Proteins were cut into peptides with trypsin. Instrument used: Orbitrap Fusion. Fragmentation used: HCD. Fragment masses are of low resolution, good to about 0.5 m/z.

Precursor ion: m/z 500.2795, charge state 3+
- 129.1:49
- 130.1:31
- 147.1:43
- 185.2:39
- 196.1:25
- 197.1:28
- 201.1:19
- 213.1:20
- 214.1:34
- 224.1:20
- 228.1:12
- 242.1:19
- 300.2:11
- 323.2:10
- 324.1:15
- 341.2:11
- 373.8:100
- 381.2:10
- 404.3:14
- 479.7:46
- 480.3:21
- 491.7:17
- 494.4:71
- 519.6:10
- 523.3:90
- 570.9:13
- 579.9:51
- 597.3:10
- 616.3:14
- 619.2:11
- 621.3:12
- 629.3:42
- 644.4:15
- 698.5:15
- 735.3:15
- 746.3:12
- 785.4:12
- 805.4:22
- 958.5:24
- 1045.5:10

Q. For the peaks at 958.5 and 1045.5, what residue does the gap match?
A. The spacing comes out at 87.0. That corresponds to serine (S), residue mass 87.0.

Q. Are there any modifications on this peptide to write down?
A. No, there is none to report.

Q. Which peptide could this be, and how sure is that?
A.
1. QLVLSPDARDGSLK | confident

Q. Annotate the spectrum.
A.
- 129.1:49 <y1-H2O>
- 130.1:31 <?>
- 147.1:43 <y1>
- 185.2:39 <?>
- 196.1:25 <?>
- 197.1:28 <?>
- 201.1:19 <?>
- 213.1:20 <?>
- 214.1:34 <a2>
- 224.1:20 <b2-H2O>
- 228.1:12 <?>
- 242.1:19 <b2>
- 300.2:11 <?>
- 323.2:10 <b3-H2O>
- 324.1:15 <b3-NH3>
- 341.2:11 <b3>
- 373.8:100 <y7²⁺>
- 381.2:10 <?>
- 404.3:14 <y4>
- 479.7:46 <y9²⁺>
- 480.3:21 <?>
- 491.7:17 <?>
- 494.4:71 <prec-H2O³⁺>
- 519.6:10 <?>
- 523.3:90 <y10²⁺>
- 570.9:13 <y11-H2O²⁺>
- 579.9:51 <y11²⁺>
- 597.3:10 <?>
- 616.3:14 <?>
- 619.2:11 <?>
- 621.3:12 <?>
- 629.3:42 <y12²⁺>
- 644.4:15 <?>
- 698.5:15 <?>
- 735.3:15 <b7-H2O>
- 746.3:12 <y7>
- 785.4:12 <?>
- 805.4:22 <?>
- 958.5:24 <y9>
- 1045.5:10 <y10>

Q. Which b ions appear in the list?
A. b2 and b3.